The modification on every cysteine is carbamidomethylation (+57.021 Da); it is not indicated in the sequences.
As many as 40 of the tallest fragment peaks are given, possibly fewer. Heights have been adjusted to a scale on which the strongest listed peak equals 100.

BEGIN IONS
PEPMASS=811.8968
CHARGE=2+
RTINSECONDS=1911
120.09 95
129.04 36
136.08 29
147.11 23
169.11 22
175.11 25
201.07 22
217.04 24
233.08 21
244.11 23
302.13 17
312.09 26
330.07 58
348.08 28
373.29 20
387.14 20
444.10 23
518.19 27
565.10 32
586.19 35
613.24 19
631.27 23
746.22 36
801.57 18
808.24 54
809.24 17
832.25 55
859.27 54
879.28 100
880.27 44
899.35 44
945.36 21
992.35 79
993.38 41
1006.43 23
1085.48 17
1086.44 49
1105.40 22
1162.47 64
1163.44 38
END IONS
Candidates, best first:
- DTMLGLLANENFER (0.99)
Precursor error: +1.3 ppm | Explained intensity: 57% | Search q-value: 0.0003 | Source protein: Retinoblastoma family protein (Rbf, Q24472) | Order not fixed by the main ion series: D1-T2, N9-E10, N11-E13
Marked peaks:
ion	m/z
y7	879.28
immonium F	120.09
y8	992.35
y10	1162.47
b3-H2O	330.07
y6	808.24
y7 M+1	880.27
y8 M+1	993.38
y10 M+1	1163.44
y4	565.10
b3	348.08
b5	518.19
y1	175.11
b2	217.04
b4-NH3	444.10
b6	631.27
y9	1105.40
b6-H2O	613.24
y6 M+1	809.24

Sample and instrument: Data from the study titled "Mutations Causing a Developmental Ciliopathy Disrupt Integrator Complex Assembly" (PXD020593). Species listed for the study: Drosophila melanogaster and Homo sapiens. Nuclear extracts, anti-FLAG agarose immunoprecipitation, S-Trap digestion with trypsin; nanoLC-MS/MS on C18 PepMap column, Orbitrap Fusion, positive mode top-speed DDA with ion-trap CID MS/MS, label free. Sample conditions: strain: S2. The proteins underwent trypsin digestion. Mass spectrometer used: Orbitrap Fusion. Fragments were measured at unit resolution, so match them within 0.5 m/z.